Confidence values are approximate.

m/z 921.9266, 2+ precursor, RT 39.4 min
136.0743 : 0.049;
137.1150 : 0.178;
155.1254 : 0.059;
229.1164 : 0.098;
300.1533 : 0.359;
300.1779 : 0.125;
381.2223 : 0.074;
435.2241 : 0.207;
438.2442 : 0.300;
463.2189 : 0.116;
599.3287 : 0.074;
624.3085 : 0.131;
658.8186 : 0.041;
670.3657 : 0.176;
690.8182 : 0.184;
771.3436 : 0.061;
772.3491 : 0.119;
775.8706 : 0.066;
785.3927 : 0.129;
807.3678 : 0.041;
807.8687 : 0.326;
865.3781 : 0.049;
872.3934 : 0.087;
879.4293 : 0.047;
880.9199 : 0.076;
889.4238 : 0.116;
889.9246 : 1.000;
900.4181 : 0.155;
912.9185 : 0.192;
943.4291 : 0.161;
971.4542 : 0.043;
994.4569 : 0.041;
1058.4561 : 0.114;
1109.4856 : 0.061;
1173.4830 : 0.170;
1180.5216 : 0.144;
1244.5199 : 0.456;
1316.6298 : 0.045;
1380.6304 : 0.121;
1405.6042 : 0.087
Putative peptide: LDAYK(+8)ADDATM(ox)GEGPEK(+8)
Match confidence: 99%
Mods: a heavy SILAC label on K5, oxidation on M11 and a heavy SILAC label on K17
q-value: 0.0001
Protein: Protein ROP (Rop, Q07327)
Location: 220-236
Protein's organism: Drosophila melanogaster
Matched peaks: 889.9246 precursor-CH4SO++; 1244.5199 y12; 300.1533 b3; 807.8687 y15++; 438.2442 y4; 435.2241 a4; 912.9185 precursor-H2O++; 690.8182 y13++; 137.1150 y1-H2O; 670.3657 b6; 1173.4830 y11; 943.4291 y9; 900.4181 b8; 1180.5216 y12-CH4SO; 624.3085 y6; 785.3927 b7; 300.1779 int. YK(+8); 1380.6304 y13; 772.3491 y14++; 463.2189 b4; 1058.4561 y10; 229.1164 b2; 1405.6042 b13; 872.3934 y8; 599.3287 b5; 381.2223 y3; 775.8706 y15-CH4SO++; 771.3436 y7; 1109.4856 y11-CH4SO; 155.1254 y1; 865.3781 y16++; 136.0743 Y immonium; 879.4293 y9-CH4SO; 1316.6298 y13-CH4SO; 971.4542 b9; 994.4569 y10-CH4SO; 658.8186 y13-CH4SO++

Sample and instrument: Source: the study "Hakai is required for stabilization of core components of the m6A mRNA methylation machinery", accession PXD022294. Species sampled: Drosophila melanogaster. Sample conditions: strain: S2R+; material: cells; silac mix: Hakai knockdown (heavy) vs lacZ control knockdown (light), forward. Proteins were digested with trypsin. Instrument: Q Exactive Plus, HCD.